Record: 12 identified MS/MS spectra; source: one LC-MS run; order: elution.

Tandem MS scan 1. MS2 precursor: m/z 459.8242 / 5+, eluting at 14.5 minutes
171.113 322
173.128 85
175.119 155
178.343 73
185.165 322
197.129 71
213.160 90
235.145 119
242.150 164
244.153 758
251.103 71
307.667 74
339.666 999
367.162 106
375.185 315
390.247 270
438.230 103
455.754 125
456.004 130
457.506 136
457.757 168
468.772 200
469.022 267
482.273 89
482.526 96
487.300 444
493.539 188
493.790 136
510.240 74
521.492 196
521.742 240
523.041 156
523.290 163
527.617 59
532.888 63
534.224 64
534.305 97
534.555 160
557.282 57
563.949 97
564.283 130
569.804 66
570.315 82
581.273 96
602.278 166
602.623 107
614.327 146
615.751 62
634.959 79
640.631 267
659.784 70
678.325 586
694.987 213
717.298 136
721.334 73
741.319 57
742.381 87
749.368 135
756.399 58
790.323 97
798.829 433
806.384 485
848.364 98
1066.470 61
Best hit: IVYDDHNHERYPPGDPSKR
Confidence in the match: 0.90
Matched intensity: 27%
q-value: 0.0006
Peak annotations:
171.113 322 none
173.128 85 none
175.119 155 y1
178.343 73 none
185.165 322 a2
197.129 71 none
213.160 90 b2
235.145 119 y4-H2O 2+
242.150 164 none
244.153 758 y4 2+
251.103 71 none
307.667 74 none
339.666 999 none
367.162 106 int PPGD
375.185 315 none
390.247 270 y3
438.230 103 none
455.754 125 none
456.004 130 none
457.506 136 none
457.757 168 none
468.772 200 none
469.022 267 none
482.273 89 none
482.526 96 none
487.300 444 y4
493.539 188 none
493.790 136 none
510.240 74 none
521.492 196 none
521.742 240 none
523.041 156 none
523.290 163 none
527.617 59 none
532.888 63 none
534.224 64 none
534.305 97 none
534.555 160 none
557.282 57 none
563.949 97 y14 3+
564.283 130 y14 3+ isotope
569.804 66 none
570.315 82 none
581.273 96 none
602.278 166 none
602.623 107 none
614.327 146 none
615.751 62 none
634.959 79 none
640.631 267 y16 3+
659.784 70 none
678.325 586 none
694.987 213 y17 3+
717.298 136 none
721.334 73 none
741.319 57 none
742.381 87 none
749.368 135 none
756.399 58 y7
790.323 97 none
798.829 433 none
806.384 485 none
848.364 98 none
1066.470 61 none
Probably co-isolated: IGAPAM(ox)TSR (2+, m/z 460.24): 171.113 -> b2 | 242.150 -> b3 | 581.273 -> y5 | 678.325 -> y6 | 806.384 -> y8

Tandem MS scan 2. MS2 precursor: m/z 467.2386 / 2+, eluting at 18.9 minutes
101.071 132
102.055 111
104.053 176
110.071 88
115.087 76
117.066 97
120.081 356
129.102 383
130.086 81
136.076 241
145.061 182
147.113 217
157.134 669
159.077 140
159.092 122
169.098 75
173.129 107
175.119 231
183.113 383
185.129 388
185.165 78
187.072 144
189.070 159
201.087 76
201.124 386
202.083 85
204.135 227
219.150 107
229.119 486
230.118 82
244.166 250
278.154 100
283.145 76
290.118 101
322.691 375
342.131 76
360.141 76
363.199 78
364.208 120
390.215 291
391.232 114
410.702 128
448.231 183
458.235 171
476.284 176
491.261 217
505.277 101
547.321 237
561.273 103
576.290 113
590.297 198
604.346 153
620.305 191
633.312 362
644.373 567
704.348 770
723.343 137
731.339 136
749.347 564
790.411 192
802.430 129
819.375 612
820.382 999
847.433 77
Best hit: LAEETWGK
Confidence in the match: 0.99
Matched intensity: 35%
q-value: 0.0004
Peak annotations:
101.071 132 none
102.055 111 imm(E)
104.053 176 none
110.071 88 none
115.087 76 none
117.066 97 none
120.081 356 none
129.102 383 y1-H2O
130.086 81 y1-NH3
136.076 241 none
145.061 182 none
147.113 217 y1
157.134 669 a2
159.077 140 none
159.092 122 imm(W)
169.098 75 none
173.129 107 none
175.119 231 none
183.113 383 none
185.129 388 b2
185.165 78 none
187.072 144 none
189.070 159 none
201.087 76 none
201.124 386 none
202.083 85 none
204.135 227 y2
219.150 107 none
229.119 486 none
230.118 82 none
244.166 250 none
278.154 100 none
283.145 76 none
290.118 101 none
322.691 375 none
342.131 76 int EET-H2O
360.141 76 int EET
363.199 78 none
364.208 120 none
390.215 291 y3
391.232 114 none
410.702 128 none
448.231 183 none
458.235 171 p-H2O 2+
476.284 176 none
491.261 217 y4
505.277 101 none
547.321 237 none
561.273 103 none
576.290 113 none
590.297 198 none
604.346 153 none
620.305 191 y5
633.312 362 none
644.373 567 none
704.348 770 none
723.343 137 none
731.339 136 y6-H2O
749.347 564 y6
790.411 192 none
802.430 129 none
819.375 612 none
820.382 999 y7
847.433 77 none
Probably co-isolated: SGGEVNFPK (2+, m/z 467.74): 145.061 -> b2 | 202.083 -> b3 | 244.166 -> y2 | 391.232 -> y3 | 505.277 -> y4 | 604.346 -> y5 | 790.411 -> y7 | 847.433 -> y8

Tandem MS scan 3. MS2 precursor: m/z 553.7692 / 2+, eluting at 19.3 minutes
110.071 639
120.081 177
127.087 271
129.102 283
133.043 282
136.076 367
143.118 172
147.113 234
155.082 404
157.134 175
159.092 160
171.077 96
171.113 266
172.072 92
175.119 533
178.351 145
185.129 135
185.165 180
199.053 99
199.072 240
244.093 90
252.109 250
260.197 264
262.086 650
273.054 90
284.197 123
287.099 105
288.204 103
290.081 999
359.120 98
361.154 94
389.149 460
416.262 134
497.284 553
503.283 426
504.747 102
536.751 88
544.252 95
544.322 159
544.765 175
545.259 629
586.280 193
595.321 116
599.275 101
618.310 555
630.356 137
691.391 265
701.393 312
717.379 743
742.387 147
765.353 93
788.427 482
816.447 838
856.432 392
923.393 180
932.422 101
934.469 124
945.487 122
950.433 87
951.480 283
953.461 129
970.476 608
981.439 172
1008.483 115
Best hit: C(cam)EVVDGGELK picked at isotope +1
Confidence in the match: 0.90
Matched intensity: 36%
Peak annotations:
110.071 639 none
120.081 177 none
127.087 271 none
129.102 283 y1-H2O
133.043 282 a1
136.076 367 none
143.118 172 none
147.113 234 y1
155.082 404 none
157.134 175 none
159.092 160 none
171.077 96 none
171.113 266 none
172.072 92 none
175.119 533 none
178.351 145 none
185.129 135 none
185.165 180 none
199.053 99 none
199.072 240 none
244.093 90 int GGE
252.109 250 none
260.197 264 y2
262.086 650 a2
273.054 90 none
284.197 123 none
287.099 105 none
288.204 103 none
290.081 999 b2
359.120 98 int DGGE
361.154 94 a3
389.149 460 b3
416.262 134 none
497.284 553 none
503.283 426 y5
504.747 102 none
536.751 88 none
544.252 95 none
544.322 159 none
544.765 175 none
545.259 629 none
586.280 193 none
595.321 116 none
599.275 101 none
618.310 555 y6
630.356 137 none
691.391 265 none
701.393 312 none
717.379 743 y7
742.387 147 none
765.353 93 none
788.427 482 none
816.447 838 y8
856.432 392 none
923.393 180 none
932.422 101 none
934.469 124 none
945.487 122 y9
950.433 87 none
951.480 283 none
953.461 129 none
970.476 608 none
981.439 172 none
1008.483 115 none
Probably co-isolated: GNDQFQQLR (2+, m/z 553.27): 172.072 -> b2 | 175.119 -> y1 | 287.099 -> b3 | 288.204 -> y2 | 416.262 -> y3 | 544.322 -> y4 | 691.391 -> y5 | 934.469 -> y7

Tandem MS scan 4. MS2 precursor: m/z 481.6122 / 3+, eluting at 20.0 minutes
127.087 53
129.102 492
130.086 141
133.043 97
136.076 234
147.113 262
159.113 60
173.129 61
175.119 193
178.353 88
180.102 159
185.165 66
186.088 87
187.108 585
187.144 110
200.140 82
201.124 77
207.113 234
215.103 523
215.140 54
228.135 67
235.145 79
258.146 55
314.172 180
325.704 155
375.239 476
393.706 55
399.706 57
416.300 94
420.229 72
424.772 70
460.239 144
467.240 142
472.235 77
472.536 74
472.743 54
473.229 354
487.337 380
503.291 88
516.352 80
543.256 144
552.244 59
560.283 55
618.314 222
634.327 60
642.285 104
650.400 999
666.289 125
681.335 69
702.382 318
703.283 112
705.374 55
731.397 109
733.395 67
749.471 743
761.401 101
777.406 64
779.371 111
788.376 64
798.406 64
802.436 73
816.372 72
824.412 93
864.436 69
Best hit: LKQAVTAIDEVQK
Confidence in the match: 0.90
Matched intensity: 14%
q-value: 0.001
Peak annotations:
127.087 53 none
129.102 492 y1-H2O
130.086 141 y1-NH3
133.043 97 none
136.076 234 none
147.113 262 y1
159.113 60 none
173.129 61 none
175.119 193 none
178.353 88 none
180.102 159 none
185.165 66 none
186.088 87 none
187.108 585 none
187.144 110 none
200.140 82 none
201.124 77 none
207.113 234 none
215.103 523 none
215.140 54 none
228.135 67 none
235.145 79 none
258.146 55 y2-NH3
314.172 180 none
325.704 155 none
375.239 476 none
393.706 55 none
399.706 57 none
416.300 94 none
420.229 72 none
424.772 70 none
460.239 144 none
467.240 142 none
472.235 77 none
472.536 74 none
472.743 54 none
473.229 354 none
487.337 380 none
503.291 88 y4
516.352 80 none
543.256 144 none
552.244 59 none
560.283 55 none
618.314 222 y5
634.327 60 none
642.285 104 none
650.400 999 none
666.289 125 none
681.335 69 none
702.382 318 none
703.283 112 none
705.374 55 none
731.397 109 y6
733.395 67 none
749.471 743 none
761.401 101 none
777.406 64 none
779.371 111 none
788.376 64 none
798.406 64 none
802.436 73 y7
816.372 72 none
824.412 93 none
864.436 69 none

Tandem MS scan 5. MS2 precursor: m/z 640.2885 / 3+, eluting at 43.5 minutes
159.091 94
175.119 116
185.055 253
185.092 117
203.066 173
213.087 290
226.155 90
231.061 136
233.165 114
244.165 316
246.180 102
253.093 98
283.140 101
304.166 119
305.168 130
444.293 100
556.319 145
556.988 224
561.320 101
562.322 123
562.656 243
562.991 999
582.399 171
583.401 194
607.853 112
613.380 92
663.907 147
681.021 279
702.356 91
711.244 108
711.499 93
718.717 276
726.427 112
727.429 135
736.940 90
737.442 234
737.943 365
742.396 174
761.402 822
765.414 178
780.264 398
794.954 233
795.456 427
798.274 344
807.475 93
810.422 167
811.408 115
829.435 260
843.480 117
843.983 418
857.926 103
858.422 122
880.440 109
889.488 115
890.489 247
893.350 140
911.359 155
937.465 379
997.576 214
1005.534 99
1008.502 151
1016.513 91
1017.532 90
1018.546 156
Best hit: DHPDDMSLAGDGFDTVVK
Confidence in the match: 0.99
Matched intensity: 18%
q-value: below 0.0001
Organism: Arabidopsis thaliana
Peak annotations:
159.091 94 none
175.119 116 none
185.055 253 none
185.092 117 none
203.066 173 none
213.087 290 none
226.155 90 none
231.061 136 none
233.165 114 none
244.165 316 none
246.180 102 y2
253.093 98 b2
283.140 101 none
304.166 119 none
305.168 130 none
444.293 100 none
556.319 145 none
556.988 224 none
561.320 101 y5
562.322 123 none
562.656 243 none
562.991 999 none
582.399 171 none
583.401 194 none
607.853 112 none
613.380 92 none
663.907 147 none
681.021 279 none
702.356 91 none
711.244 108 b6
711.499 93 none
718.717 276 none
726.427 112 none
727.429 135 none
736.940 90 none
737.442 234 none
737.943 365 none
742.396 174 none
761.402 822 none
765.414 178 y7
780.264 398 b7-H2O
794.954 233 none
795.456 427 none
798.274 344 b7
807.475 93 none
810.422 167 none
811.408 115 none
829.435 260 none
843.480 117 none
843.983 418 none
857.926 103 none
858.422 122 none
880.440 109 y8
889.488 115 none
890.489 247 none
893.350 140 b8-H2O
911.359 155 b8
937.465 379 y9
997.576 214 none
1005.534 99 none
1008.502 151 y10
1016.513 91 none
1017.532 90 none
1018.546 156 none

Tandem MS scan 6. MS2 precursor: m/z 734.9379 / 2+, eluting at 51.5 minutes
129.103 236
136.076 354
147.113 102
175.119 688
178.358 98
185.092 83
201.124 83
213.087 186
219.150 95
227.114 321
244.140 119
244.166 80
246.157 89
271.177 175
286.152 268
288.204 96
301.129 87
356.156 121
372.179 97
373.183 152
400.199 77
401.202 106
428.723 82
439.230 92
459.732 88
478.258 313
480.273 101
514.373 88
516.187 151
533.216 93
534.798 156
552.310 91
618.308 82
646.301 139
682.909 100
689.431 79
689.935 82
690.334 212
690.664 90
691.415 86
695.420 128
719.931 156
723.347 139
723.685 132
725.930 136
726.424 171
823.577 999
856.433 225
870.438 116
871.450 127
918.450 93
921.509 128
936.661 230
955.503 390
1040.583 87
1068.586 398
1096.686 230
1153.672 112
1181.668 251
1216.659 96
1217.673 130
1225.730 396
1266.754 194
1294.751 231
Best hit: SREC(cam)LPLVLIIR
Confidence in the match: 0.99
Matched intensity: 66%
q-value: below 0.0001
Peak annotations:
129.103 236 none
136.076 354 none
147.113 102 none
175.119 688 y1
178.358 98 none
185.092 83 none
201.124 83 none
213.087 186 none
219.150 95 none
227.114 321 b2-NH3
244.140 119 b2
244.166 80 none
246.157 89 none
271.177 175 y2-NH3
286.152 268 int RE
288.204 96 y2
301.129 87 none
356.156 121 b3-NH3
372.179 97 b6 2+
373.183 152 b3
400.199 77 none
401.202 106 none
428.723 82 b7 2+
439.230 92 none
459.732 88 none
478.258 313 b8 2+
480.273 101 none
514.373 88 y4
516.187 151 b4-NH3
533.216 93 b4
534.798 156 b9 2+
552.310 91 none
618.308 82 a5
646.301 139 b5
682.909 100 y11-NH3 2+
689.431 79 none
689.935 82 none
690.334 212 none
690.664 90 none
691.415 86 y11 2+
695.420 128 none
719.931 156 none
723.347 139 none
723.685 132 none
725.930 136 p-H2O 2+
726.424 171 p-NH3 2+
823.577 999 y7
856.433 225 b7
870.438 116 none
871.450 127 none
918.450 93 none
921.509 128 none
936.661 230 y8
955.503 390 b8
1040.583 87 none
1068.586 398 b9
1096.686 230 y9
1153.672 112 a10
1181.668 251 b10
1216.659 96 none
1217.673 130 none
1225.730 396 y10
1266.754 194 a11
1294.751 231 b11

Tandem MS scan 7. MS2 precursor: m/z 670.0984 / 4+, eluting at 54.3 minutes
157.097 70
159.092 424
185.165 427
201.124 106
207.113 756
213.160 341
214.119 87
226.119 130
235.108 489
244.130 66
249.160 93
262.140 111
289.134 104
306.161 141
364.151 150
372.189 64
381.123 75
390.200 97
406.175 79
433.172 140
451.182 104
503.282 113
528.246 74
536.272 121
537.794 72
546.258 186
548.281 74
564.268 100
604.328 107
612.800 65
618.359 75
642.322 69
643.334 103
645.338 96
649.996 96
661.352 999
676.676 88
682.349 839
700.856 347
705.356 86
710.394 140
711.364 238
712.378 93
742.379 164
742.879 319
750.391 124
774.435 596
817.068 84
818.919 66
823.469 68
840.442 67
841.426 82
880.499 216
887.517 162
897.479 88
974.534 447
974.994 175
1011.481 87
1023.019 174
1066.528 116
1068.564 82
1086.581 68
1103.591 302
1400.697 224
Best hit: VLWFSPPDVHVPNDGHGLGNGPLPR
Confidence in the match: 0.90
Matched intensity: 34%
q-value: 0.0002
Peak annotations:
157.097 70 none
159.092 424 imm(W)
185.165 427 a2
201.124 106 none
207.113 756 none
213.160 341 b2
214.119 87 none
226.119 130 none
235.108 489 none
244.130 66 none
249.160 93 none
262.140 111 none
289.134 104 none
306.161 141 none
364.151 150 none
372.189 64 none
381.123 75 none
390.200 97 none
406.175 79 none
433.172 140 none
451.182 104 none
503.282 113 none
528.246 74 none
536.272 121 none
537.794 72 y11 2+
546.258 186 none
548.281 74 int PDVHV
564.268 100 none
604.328 107 none
612.800 65 none
618.359 75 none
642.322 69 none
643.334 103 none
645.338 96 int PPDVHV
649.996 96 y19 3+
661.352 999 none
676.676 88 none
682.349 839 y20 3+
700.856 347 y14 2+
705.356 86 none
710.394 140 y7
711.364 238 y21 3+
712.378 93 b6-H2O
742.379 164 none
742.879 319 none
750.391 124 y15 2+
774.435 596 none
817.068 84 none
818.919 66 y16 2+
823.469 68 none
840.442 67 none
841.426 82 none
880.499 216 y9
887.517 162 none
897.479 88 none
974.534 447 none
974.994 175 none
1011.481 87 none
1023.019 174 y20 2+
1066.528 116 y21 2+
1068.564 82 none
1086.581 68 none
1103.591 302 none
1400.697 224 y14
Probably co-isolated: SFESLLGTLQDK (2+, m/z 669.35): 235.108 -> b2 | 262.140 -> y2 | 364.151 -> b3 | 390.200 -> y3 | 451.182 -> b4 | 503.282 -> y4 | 564.268 -> b5 | 604.328 -> y5 | 661.352 -> y6 | 774.435 -> y7 | 887.517 -> y8 | 1103.591 -> y10

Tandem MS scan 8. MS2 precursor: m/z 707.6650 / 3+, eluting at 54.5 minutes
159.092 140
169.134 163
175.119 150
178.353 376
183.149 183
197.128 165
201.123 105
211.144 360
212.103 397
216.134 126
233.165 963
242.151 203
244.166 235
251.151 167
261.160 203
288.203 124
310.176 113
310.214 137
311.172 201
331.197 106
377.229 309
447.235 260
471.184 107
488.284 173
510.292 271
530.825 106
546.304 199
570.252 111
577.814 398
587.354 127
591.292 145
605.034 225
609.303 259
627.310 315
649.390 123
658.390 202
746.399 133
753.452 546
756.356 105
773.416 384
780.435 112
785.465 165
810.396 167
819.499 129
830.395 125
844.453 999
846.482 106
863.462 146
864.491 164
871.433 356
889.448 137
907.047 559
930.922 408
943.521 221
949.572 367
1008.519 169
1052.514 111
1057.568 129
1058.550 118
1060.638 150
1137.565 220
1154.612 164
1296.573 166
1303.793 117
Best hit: FISDFSKEDYDDIVGGWK
Confidence in the match: 0.90
Matched intensity: 21%
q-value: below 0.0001
Peak annotations:
159.092 140 imm(W)
169.134 163 none
175.119 150 none
178.353 376 none
183.149 183 none
197.128 165 none
201.123 105 none
211.144 360 none
212.103 397 none
216.134 126 none
233.165 963 a2
242.151 203 none
244.166 235 none
251.151 167 none
261.160 203 b2
288.203 124 none
310.176 113 none
310.214 137 none
311.172 201 none
331.197 106 none
377.229 309 none
447.235 260 y4
471.184 107 none
488.284 173 none
510.292 271 none
530.825 106 none
546.304 199 y5
570.252 111 none
577.814 398 none
587.354 127 none
591.292 145 none
605.034 225 none
609.303 259 none
627.310 315 none
649.390 123 none
658.390 202 none
746.399 133 none
753.452 546 none
756.356 105 y13 2+
773.416 384 none
780.435 112 none
785.465 165 none
810.396 167 none
819.499 129 none
830.395 125 none
844.453 999 none
846.482 106 none
863.462 146 none
864.491 164 none
871.433 356 y8-H2O
889.448 137 y8
907.047 559 none
930.922 408 y16 2+
943.521 221 none
949.572 367 none
1008.519 169 none
1052.514 111 y9
1057.568 129 none
1058.550 118 none
1060.638 150 none
1137.565 220 none
1154.612 164 none
1296.573 166 y11
1303.793 117 none

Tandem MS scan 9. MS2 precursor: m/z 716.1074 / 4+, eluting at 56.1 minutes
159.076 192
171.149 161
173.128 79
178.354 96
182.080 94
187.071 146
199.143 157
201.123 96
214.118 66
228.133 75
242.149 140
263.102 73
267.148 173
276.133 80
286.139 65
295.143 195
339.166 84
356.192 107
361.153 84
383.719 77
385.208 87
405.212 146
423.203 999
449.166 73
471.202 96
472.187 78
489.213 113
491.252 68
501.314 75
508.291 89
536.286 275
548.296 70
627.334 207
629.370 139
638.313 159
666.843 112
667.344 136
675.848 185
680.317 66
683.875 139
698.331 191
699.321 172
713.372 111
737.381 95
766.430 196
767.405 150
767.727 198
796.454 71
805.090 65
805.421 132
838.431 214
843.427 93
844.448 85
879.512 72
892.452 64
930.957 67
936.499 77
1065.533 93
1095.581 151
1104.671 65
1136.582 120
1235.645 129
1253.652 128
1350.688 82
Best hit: DAFDLYDQDKNGLISASELHQVLNR
Confidence in the match: 0.90
Matched intensity: 26%
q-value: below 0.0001
Organism: Arabidopsis thaliana
Peak annotations:
159.076 192 a2
171.149 161 none
173.128 79 none
178.354 96 none
182.080 94 none
187.071 146 b2
199.143 157 none
201.123 96 none
214.118 66 none
228.133 75 none
242.149 140 none
263.102 73 none
267.148 173 none
276.133 80 none
286.139 65 none
295.143 195 none
339.166 84 none
356.192 107 none
361.153 84 none
383.719 77 y6 2+
385.208 87 none
405.212 146 none
423.203 999 none
449.166 73 b4
471.202 96 none
472.187 78 none
489.213 113 none
491.252 68 none
501.314 75 y4
508.291 89 none
536.286 275 none
548.296 70 y9 2+
627.334 207 y11 2+
629.370 139 y5
638.313 159 none
666.843 112 none
667.344 136 none
675.848 185 none
680.317 66 none
683.875 139 y12 2+
698.331 191 none
699.321 172 none
713.372 111 none
737.381 95 none
766.430 196 y6
767.405 150 none
767.727 198 none
796.454 71 none
805.090 65 y21 3+
805.421 132 y21 3+ isotope
838.431 214 none
843.427 93 y22 3+
844.448 85 none
879.512 72 y7
892.452 64 y23 3+
930.957 67 none
936.499 77 none
1065.533 93 none
1095.581 151 y9
1104.671 65 none
1136.582 120 none
1235.645 129 y11-H2O
1253.652 128 y11
1350.688 82 none

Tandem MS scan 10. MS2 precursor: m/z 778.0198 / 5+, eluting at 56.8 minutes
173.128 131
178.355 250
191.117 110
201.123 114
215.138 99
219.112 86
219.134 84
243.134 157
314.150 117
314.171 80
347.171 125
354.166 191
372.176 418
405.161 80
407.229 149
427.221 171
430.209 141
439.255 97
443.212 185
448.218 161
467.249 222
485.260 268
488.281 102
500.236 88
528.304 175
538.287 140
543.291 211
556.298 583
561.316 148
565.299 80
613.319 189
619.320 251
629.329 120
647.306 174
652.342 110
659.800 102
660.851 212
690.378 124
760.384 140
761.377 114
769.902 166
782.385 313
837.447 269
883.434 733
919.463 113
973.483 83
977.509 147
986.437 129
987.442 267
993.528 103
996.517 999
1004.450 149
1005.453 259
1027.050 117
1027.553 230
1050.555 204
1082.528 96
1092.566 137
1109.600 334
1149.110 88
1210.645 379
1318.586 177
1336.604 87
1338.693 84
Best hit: IFHNPHVNVANPKPTSTVVMIPTIDLGGVFESTVVR
Confidence in the match: 0.90
Matched intensity: 20%
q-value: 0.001
Peak annotations:
173.128 131 none
178.355 250 none
191.117 110 none
201.123 114 none
215.138 99 none
219.112 86 none
219.134 84 none
243.134 157 none
314.150 117 none
314.171 80 none
347.171 125 none
354.166 191 none
372.176 418 none
405.161 80 none
407.229 149 none
427.221 171 none
430.209 141 none
439.255 97 none
443.212 185 none
448.218 161 none
467.249 222 none
485.260 268 none
488.281 102 none
500.236 88 none
528.304 175 none
538.287 140 none
543.291 211 none
556.298 583 b15 3+
561.316 148 none
565.299 80 b10 2+
613.319 189 b11-H2O 2+
619.320 251 none
629.329 120 none
647.306 174 none
652.342 110 none
659.800 102 none
660.851 212 none
690.378 124 y6
760.384 140 none
761.377 114 none
769.902 166 none
782.385 313 none
837.447 269 y7
883.434 733 none
919.463 113 b17-NH3 2+
973.483 83 none
977.509 147 b18 2+
986.437 129 none
987.442 267 none
993.528 103 y9
996.517 999 none
1004.450 149 none
1005.453 259 none
1027.050 117 b19 2+
1027.553 230 b19 2+ isotope
1050.555 204 y10
1082.528 96 none
1092.566 137 b20 2+
1109.600 334 none
1149.110 88 b21 2+
1210.645 379 none
1318.586 177 none
1336.604 87 none
1338.693 84 none
Probably co-isolated: AFQTLLTYMGNVAK (2+, m/z 778.91): 219.112 -> b2 | 347.171 -> b3 | 448.218 -> b4 | 488.281 -> y5 | 619.320 -> y6 | 782.385 -> y7 | 883.434 -> y8 | 996.517 -> y9 | 1109.600 -> y10 | 1210.645 -> y11

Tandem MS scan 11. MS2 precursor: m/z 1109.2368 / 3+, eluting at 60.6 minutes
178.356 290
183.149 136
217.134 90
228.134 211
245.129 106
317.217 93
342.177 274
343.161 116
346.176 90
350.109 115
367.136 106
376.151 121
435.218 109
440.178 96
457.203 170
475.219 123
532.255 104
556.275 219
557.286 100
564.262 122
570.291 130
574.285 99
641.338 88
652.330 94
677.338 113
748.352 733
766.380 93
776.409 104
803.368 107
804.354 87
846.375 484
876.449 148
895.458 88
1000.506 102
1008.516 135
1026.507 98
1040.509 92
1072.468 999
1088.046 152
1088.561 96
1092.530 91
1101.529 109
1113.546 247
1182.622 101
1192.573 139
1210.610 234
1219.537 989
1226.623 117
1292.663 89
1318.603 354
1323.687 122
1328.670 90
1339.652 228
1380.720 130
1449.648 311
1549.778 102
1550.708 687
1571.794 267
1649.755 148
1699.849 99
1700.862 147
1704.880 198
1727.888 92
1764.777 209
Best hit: LRNEVNNEAAVLGFVGAPFTLSSYVIEGGSSK
Confidence in the match: 0.90
Matched intensity: 19%
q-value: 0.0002
Peak annotations:
178.356 290 none
183.149 136 none
217.134 90 none
228.134 211 none
245.129 106 none
317.217 93 none
342.177 274 none
343.161 116 none
346.176 90 none
350.109 115 none
367.136 106 none
376.151 121 none
435.218 109 y5
440.178 96 none
457.203 170 none
475.219 123 none
532.255 104 none
556.275 219 b10 2+
557.286 100 none
564.262 122 y6
570.291 130 none
574.285 99 none
641.338 88 none
652.330 94 none
677.338 113 y7
748.352 733 none
766.380 93 none
776.409 104 y8
803.368 107 none
804.354 87 none
846.375 484 none
876.449 148 none
895.458 88 none
1000.506 102 none
1008.516 135 none
1026.507 98 y10
1040.509 92 b9
1072.468 999 none
1088.046 152 none
1088.561 96 none
1092.530 91 none
1101.529 109 none
1113.546 247 y11
1182.622 101 a11
1192.573 139 none
1210.610 234 b11
1219.537 989 none
1226.623 117 y12
1292.663 89 none
1318.603 354 none
1323.687 122 b12
1328.670 90 none
1339.652 228 none
1380.720 130 b13
1449.648 311 none
1549.778 102 none
1550.708 687 none
1571.794 267 y15
1649.755 148 none
1699.849 99 y17
1700.862 147 y17 isotope
1704.880 198 none
1727.888 92 none
1764.777 209 none

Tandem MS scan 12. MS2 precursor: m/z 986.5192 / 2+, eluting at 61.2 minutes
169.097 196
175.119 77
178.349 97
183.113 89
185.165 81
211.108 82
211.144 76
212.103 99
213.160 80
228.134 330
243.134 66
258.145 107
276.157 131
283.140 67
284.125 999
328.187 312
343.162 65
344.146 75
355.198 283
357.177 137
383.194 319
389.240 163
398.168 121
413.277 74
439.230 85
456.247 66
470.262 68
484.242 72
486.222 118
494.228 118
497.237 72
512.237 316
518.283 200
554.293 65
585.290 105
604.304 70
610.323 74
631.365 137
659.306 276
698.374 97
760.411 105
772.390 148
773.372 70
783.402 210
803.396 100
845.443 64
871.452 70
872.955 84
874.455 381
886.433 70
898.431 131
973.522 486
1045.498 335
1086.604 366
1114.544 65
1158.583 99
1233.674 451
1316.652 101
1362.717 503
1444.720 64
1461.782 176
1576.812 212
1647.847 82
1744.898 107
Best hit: INPADVEFIVNELEIEK
Confidence in the match: 0.99
Matched intensity: 69%
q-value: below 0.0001
Peak annotations:
169.097 196 int PA
175.119 77 none
178.349 97 none
183.113 89 none
185.165 81 none
211.108 82 b2-NH3
211.144 76 none
212.103 99 int NP
213.160 80 none
228.134 330 b2
243.134 66 int EL
258.145 107 y2-H2O
276.157 131 y2
283.140 67 int NPA
284.125 999 int PAD
328.187 312 none
343.162 65 int VNE
344.146 75 int DVE
355.198 283 none
357.177 137 int NEL
383.194 319 int PADV
389.240 163 y3
398.168 121 int NPAD
413.277 74 none
439.230 85 none
456.247 66 int IVNE
470.262 68 none
484.242 72 none
486.222 118 int NELE
494.228 118 b5-NH3
497.237 72 none
512.237 316 int PADVE
518.283 200 y4
554.293 65 none
585.290 105 none
604.304 70 none
610.323 74 b6
631.365 137 y5
659.306 276 int PADVEF
698.374 97 none
760.411 105 y6
772.390 148 none
773.372 70 none
783.402 210 none
803.396 100 none
845.443 64 none
871.452 70 none
872.955 84 y15 2+
874.455 381 y7
886.433 70 b8
898.431 131 none
973.522 486 y8
1045.498 335 none
1086.604 366 y9
1114.544 65 none
1158.583 99 none
1233.674 451 y10
1316.652 101 none
1362.717 503 y11
1444.720 64 none
1461.782 176 y12
1576.812 212 y13
1647.847 82 y14
1744.898 107 y15
Probably co-isolated: IVDIPTSALAFDPATGAGTIFDSGTVYTR (3+, m/z 986.17): 175.119 -> y1 | 213.160 -> b2 | 328.187 -> b3 | 439.230 -> y3 | 783.402 -> y7 | 898.431 -> y8 | 1045.498 -> y9 | 1158.583 -> y10 | 1316.652 -> y12

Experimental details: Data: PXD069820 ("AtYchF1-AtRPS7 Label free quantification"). Sample origin: Arabidopsis thaliana. Label-free proteomics of Arabidopsis seedlings overexpressing AtYchF1 or AtRPS7 in their respective knockdown mutant backgrounds. Lines expressing interaction-deficient mutant forms are included to assess the functional significance of the YchF1–RPS7 interaction, with Columbia wild type as a control. Conditions of this sample: material: whole seedlings; time: 11 days old. Proteins were subjected to digestion with trypsin. Recorded with HCD fragmentation (instrument: Orbitrap Fusion Lumos).